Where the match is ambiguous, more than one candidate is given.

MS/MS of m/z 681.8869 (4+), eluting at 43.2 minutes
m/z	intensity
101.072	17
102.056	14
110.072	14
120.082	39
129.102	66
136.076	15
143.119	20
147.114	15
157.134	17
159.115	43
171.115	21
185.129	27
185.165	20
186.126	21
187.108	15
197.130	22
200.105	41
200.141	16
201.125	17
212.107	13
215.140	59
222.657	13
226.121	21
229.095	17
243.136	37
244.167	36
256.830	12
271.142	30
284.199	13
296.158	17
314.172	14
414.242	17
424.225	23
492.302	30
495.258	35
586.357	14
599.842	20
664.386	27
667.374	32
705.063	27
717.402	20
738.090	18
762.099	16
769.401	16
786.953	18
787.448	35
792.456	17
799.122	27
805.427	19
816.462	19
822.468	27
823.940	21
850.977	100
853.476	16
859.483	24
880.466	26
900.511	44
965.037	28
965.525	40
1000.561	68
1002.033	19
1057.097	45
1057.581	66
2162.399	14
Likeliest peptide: ELAQAVIAEVGAGSAKDLGKVMGALTPK 0.99
Molecular formula: C119H206N32O38S
Matched intensity: 60%
Bonds covered: 15 of 27
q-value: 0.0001
Protein: Aspartyl/glutamyl-tRNA amidotransferase subunit B-related protein (DEACI_1271, A0A8S0Y0U8)
Position in protein: 103-130
Taxon: Acididesulfobacillus acetoxydans
Residues the ladder does not order: E1-L2, Q4-A5, G13-K20, G23-T26
Annotated peaks: 101.07 [imm Q], 102.06 [a1], 129.10 [y1-H2O], 143.12 [internal AV-CO], 147.11 [y1], 157.13 [internal LA-CO], 171.12 [internal AV], 185.13 [internal LA], 186.13 [internal GK], 200.11 [internal AQ], 200.14 [internal AK], 215.14 [a2], 243.14 [b2], 244.17 [y2], 271.14 [internal AQA], 284.20 [internal AVI], 296.16 [b3-H2O], 314.17 [b3], 424.23 [b4-H2O], 495.26 [b5-H2O], 586.36 [y6], 667.37 [y21+++], 705.06 [y22+++], 717.40 [y7], 738.09 [y23+++], 786.95 [y16++], 816.46 [y8], 822.47 [y17++], 850.98 [y18++], 853.48 [b18-H2O++], 900.51 [y19++], 965.04 [y20++], 1000.56 [y21++], 1057.10 [y22++]

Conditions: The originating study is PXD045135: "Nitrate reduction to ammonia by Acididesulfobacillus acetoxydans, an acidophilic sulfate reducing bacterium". The sample originates from Acididesulfobacillus acetoxydans. The sample: strain: DSM 29876; material: cells; medium: anoxic basal medium with glycerol and yeast extract; time: mid-exponential phase; treatment: sulfate as electron acceptor (20 mM sulfate). The digesting enzyme was trypsin. Precursors were fragmented using HCD; instrument: Orbitrap Exploris 480.